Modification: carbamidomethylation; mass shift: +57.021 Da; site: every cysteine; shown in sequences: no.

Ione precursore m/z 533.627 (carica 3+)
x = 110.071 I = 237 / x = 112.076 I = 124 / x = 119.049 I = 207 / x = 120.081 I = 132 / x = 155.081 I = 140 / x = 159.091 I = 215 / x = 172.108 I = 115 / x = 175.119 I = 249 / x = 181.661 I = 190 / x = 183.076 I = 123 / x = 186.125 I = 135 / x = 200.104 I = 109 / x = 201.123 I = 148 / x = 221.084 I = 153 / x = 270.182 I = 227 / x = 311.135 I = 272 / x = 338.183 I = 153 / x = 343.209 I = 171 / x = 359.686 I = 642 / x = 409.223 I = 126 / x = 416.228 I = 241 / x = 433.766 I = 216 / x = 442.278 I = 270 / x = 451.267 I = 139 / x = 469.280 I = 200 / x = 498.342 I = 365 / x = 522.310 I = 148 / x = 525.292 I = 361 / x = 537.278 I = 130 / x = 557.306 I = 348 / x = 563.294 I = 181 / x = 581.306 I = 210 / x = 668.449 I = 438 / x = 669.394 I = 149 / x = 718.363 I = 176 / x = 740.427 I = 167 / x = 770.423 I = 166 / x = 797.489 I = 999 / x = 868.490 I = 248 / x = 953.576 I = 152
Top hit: GKWSLASVNVDVAPR
P(correct): 90%
Mods: none; Elemental formula: C71H115N21O21; Calculated mass: 1597.8576 Da; Bond coverage: 6 of 14; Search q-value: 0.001; From protein: Uncharacterized protein Rv1324 (Rv1324, P9WG61); Protein positions: 94-108; Protein's organism: Mycobacterium tuberculosis; Measured neutral mass: 1597.859 Da
Assigned peaks: 557.306: y_5; 442.278: y_4; 175.119: y_1; 159.091: imm(W); 343.209: y_3; 770.423: y_7; 186.125: b_2; 172.108: y_3^2+
Likely also present: QAGAASLHLSL (2+), giving 200.104: b_2; 469.280: y_4; 669.394: y_6; 740.427: y_7; 868.490: y_9

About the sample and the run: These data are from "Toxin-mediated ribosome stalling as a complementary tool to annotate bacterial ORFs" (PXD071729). In terms of species, the sample is from Mycobacterium tuberculosis H37Rv. The proteins were cleaved with trypsin. The peptides were measured on Orbitrap Eclipse.